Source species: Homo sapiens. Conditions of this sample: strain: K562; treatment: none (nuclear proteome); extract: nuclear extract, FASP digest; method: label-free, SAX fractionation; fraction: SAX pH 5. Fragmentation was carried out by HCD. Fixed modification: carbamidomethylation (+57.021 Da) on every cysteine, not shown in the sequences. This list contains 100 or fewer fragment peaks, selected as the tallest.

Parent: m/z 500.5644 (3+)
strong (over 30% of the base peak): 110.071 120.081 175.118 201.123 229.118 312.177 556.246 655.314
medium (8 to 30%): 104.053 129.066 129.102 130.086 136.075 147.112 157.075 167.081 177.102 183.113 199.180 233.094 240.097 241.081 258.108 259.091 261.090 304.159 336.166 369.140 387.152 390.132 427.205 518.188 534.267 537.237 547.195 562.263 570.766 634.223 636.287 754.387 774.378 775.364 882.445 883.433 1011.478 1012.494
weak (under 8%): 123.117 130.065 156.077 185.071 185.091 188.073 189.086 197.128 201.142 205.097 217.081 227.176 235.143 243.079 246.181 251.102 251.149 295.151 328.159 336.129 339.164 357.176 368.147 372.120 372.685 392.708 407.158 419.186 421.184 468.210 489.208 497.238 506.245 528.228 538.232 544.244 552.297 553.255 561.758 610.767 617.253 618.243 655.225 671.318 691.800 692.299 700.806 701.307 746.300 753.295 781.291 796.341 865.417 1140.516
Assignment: VEMEEQVVEDHR, probability 99%
Mods: none
Calculated monoisotopic mass: 1498.6722 Da
Precursor mass error: -0.6 ppm
Matched intensity: 58%
Species: Homo sapiens
Observed mass: 1498.671 Da
Order not shown by the fragments: none
Peak labels: {"175.118": "y1", "312.177": "y2", "427.205": "y3", "556.246": "y4", "655.314": "y5", "328.159": "y5^2", "754.387": "y6", "882.445": "y7", "1011.478": "y8", "506.245": "y8^2", "1140.516": "y9", "570.766": "y9^2", "636.287": "y10^2", "700.806": "y11^2", "229.118": "b2", "618.243": "b5", "746.300": "b6", "295.151": "y2-NH3", "205.097": "y3-H2O^2", "538.232": "y4-H2O", "865.417": "y7-NH3", "497.238": "y8-H2O^2", "561.758": "y9-H2O^2", "691.800": "y11-H2O^2", "692.299": "y11-NH3^2", "201.123": "a2", "233.094": "int. EM-CO", "240.097": "int. EQ-H2O", "241.081": "int. EE-H2O", "243.079": "int. EM-H2O", "258.108": "int. EQ", "259.091": "int. EE", "261.090": "int. EM", "339.164": "int. EQV-H2O", "357.176": "int. EQV", "369.140": "int. EEQ-H2O", "372.120": "int. EME-H2O", "387.152": "int. EEQ", "390.132": "int. EME", "518.188": "int. MEEQ", "104.053": "imm M", "110.071": "imm H", "562.263": "y9-H2O^2+i", "701.307": "y11^2+i"}